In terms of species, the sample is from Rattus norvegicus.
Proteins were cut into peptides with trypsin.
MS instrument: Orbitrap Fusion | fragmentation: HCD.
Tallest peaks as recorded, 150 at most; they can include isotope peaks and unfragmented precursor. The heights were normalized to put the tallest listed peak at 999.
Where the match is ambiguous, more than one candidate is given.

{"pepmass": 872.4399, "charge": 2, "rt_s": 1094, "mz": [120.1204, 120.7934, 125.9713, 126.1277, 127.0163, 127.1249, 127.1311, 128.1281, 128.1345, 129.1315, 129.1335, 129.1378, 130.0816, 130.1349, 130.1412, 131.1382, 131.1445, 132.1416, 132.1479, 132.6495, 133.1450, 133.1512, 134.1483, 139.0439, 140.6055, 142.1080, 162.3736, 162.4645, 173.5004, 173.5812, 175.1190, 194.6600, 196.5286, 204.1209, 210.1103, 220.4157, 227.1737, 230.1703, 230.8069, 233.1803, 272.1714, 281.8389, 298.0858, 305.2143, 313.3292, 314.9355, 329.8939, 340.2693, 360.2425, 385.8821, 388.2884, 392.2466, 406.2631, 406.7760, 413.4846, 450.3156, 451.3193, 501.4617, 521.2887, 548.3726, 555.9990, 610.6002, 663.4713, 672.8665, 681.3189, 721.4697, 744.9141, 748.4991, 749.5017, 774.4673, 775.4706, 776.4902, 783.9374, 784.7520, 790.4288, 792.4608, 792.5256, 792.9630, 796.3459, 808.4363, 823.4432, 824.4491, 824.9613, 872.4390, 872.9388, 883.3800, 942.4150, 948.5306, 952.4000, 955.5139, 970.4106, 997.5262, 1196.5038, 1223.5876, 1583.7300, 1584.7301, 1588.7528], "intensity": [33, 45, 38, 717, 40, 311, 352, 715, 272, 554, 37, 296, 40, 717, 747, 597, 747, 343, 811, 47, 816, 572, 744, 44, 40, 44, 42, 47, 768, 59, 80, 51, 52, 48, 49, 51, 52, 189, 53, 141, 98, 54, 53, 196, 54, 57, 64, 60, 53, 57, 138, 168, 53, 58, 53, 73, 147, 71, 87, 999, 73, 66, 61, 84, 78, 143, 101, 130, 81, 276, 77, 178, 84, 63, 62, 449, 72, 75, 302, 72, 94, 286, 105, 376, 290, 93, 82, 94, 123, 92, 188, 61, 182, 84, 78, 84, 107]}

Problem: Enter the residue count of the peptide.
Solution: 10 residues long.

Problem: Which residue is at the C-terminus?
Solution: Residue: lysine (K).

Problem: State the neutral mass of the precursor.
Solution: Evaluating 2 × (m/z − 1.00728) gives 1742.865 Da.

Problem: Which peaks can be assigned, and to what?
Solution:
y1	451.3193
y2	548.3726
y4	774.4673
y6	948.5306
y8	1223.5876
b1	392.2466
b2	521.2887
b3	681.3189
b4	796.3459
b5	883.3800
b6	970.4106
b8	1196.5038
b6-H2O	952.4000
a6	942.4150
parent++	872.4390
cleaved tag	305.2143
reporter ion	126.1277
reporter ion	127.1249
reporter ion	127.1311
reporter ion	128.1281
reporter ion	128.1345
reporter ion	129.1315
reporter ion	129.1335
reporter ion	129.1378
reporter ion	130.1349
reporter ion	130.1412
reporter ion	131.1382
reporter ion	131.1445
reporter ion	132.1416
reporter ion	132.1479
reporter ion	133.1450
reporter ion	133.1512
reporter ion	134.1483
y4 iso1	775.4706
parent++ iso1	872.9388

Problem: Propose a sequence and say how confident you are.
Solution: (+304.21)-SEC(+57.02)DSSPEPK(+304.21)
Probability: 99%
Other contenders: none

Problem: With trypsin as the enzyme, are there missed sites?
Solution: None were missed.